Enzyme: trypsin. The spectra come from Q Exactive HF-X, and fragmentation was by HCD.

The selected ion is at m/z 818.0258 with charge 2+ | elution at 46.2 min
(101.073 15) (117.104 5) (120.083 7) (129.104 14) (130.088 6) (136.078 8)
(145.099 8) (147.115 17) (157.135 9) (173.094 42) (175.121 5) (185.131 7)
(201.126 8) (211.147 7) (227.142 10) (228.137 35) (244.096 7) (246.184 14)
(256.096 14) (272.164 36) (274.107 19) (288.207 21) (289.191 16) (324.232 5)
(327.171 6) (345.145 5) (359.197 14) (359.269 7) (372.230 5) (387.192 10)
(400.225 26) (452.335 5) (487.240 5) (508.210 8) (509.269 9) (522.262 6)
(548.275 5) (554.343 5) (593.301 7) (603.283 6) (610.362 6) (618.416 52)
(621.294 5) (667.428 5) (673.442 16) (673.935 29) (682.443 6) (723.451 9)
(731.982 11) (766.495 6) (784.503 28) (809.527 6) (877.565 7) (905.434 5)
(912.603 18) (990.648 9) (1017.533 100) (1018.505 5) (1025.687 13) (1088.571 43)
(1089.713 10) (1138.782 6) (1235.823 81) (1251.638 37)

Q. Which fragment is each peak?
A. 101.07 (imm. Q); 129.10 (y1-H2O); 130.09 (y1-NH3); 145.10 (a2); 147.12 (y1); 173.09 (b2); 211.15 (int PI); 228.14 (int VQ); 246.18 (y2); 272.16 (b3); 324.23 (int PII); 327.17 (int PTQ); 359.27 (y3); 372.23 (a4); 400.23 (b4); 610.36 (b6); 618.42 (y11++); 673.44 (y12-H2O++); 673.94 (y12-NH3++); 682.44 (y12++); 723.45 (b7); 731.98 (y13++); 766.50 (y7-H2O); 784.50 (y7); 912.60 (y8); 1025.69 (y9); 1138.78 (y10); 1235.82 (y11)

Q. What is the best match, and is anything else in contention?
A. TAVQPIIKPTQVLVK, 99%

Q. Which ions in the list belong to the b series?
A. b2, b3, b4, b6 and b7.

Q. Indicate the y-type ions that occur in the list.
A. y1, y2, y3, y7, y8, y9, y10, y11, y12 and y13.